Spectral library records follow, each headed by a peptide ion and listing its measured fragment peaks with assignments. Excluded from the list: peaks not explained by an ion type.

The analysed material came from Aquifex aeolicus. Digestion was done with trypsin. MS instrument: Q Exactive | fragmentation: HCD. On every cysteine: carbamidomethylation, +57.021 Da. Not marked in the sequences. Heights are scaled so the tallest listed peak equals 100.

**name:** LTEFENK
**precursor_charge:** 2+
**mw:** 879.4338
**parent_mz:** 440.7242
#peak_mz, Height, Annotation
767.366, 100, y6
187.144, 53, a2
537.267, 53, y4
666.310, 50, y5
215.139, 33, b2
261.157, 31, y2
197.129, 12, b2-H2O
Certainty: secure, 98%

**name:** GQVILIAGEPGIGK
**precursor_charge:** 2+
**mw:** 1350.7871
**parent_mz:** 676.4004
#peak_mz, Height, Annotation
471.292, 100, y5
186.087, 93, b2
285.156, 73, b3
841.476, 50, y9
728.391, 49, y8
954.563, 45, y10
657.354, 44, y7
398.240, 32, b4
1067.642, 26, y11
511.324, 16, b5
169.061, 16, b2-NH3
227.175, 15, internal-IL
204.135, 15, y2
213.160, 11, internal-VI
185.165, 11, internal-VI-CO
199.180, 10, internal-IL-CO
326.244, 7, internal-VIL
483.329, 7, a5
155.081, 6, internal-PG
Certainty: secure, 99%